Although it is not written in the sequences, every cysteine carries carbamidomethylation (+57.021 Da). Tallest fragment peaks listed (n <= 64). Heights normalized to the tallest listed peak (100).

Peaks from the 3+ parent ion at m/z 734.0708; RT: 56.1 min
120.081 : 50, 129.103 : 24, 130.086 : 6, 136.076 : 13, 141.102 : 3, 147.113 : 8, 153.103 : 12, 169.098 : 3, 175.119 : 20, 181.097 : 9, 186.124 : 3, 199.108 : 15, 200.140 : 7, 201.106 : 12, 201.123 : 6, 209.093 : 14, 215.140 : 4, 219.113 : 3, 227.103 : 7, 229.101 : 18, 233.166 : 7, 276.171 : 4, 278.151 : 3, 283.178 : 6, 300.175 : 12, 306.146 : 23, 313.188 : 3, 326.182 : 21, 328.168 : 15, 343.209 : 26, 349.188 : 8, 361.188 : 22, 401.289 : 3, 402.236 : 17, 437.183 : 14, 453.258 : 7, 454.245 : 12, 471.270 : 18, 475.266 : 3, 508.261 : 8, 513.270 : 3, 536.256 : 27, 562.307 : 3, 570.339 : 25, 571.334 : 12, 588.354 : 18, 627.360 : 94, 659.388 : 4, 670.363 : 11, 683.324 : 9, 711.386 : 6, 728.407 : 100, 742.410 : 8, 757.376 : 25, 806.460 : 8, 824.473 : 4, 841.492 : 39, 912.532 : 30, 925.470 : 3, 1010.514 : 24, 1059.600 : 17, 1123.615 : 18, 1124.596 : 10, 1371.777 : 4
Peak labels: [(175.119, "y1 +R"), (343.209, "y3 +PA"), (471.270, "y4 +Q"), (570.339, "y5 +V"), (627.360, "y6 +G"), (728.407, "y7 +T"), (841.492, "y8 +L"), (912.532, "y9 +A"), (1059.600, "y10 +F"), (1371.777, "y13 +AQL"), (227.103, "b2 +EP"), (326.182, "y3-NH3"), (453.258, "y4-H2O"), (454.245, "y4-NH3"), (711.386, "y7-NH3"), (824.473, "y8-NH3"), (209.093, "b2-H2O"), (306.146, "b3-H2O"), (437.183, "b4-H2O"), (536.256, "b5-H2O"), (683.324, "b6-H2O"), (1010.514, "b9-H2O"), (562.307, "b10-H2O^2"), (199.108, "a2"), (141.102, "int(PA-CO)"), (169.098, "int(PA)"), (200.140, "int(KA)"), (201.106, "int(PM-CO)"), (215.140, "int(LT)"), (219.113, "int(FA)"), (229.101, "int(PM)"), (276.171, "int(FK)"), (313.188, "int(AQL)"), (328.168, "int(PMV)"), (475.266, "int(FKAQ)"), (120.081, "immonium F")]
First choice: EPPMVFKAQLFALTGVQPAR (confident, 99%)
Theoretical neutral mass: 2199.1874 Da
Share of listed intensity explained: 70%
Source protein: Ubiquitin carboxyl-terminal hydrolase 14 (USP14, P54578)
Taxon: Homo sapiens

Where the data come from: Sample source (organism): Homo sapiens. These are HCD spectra.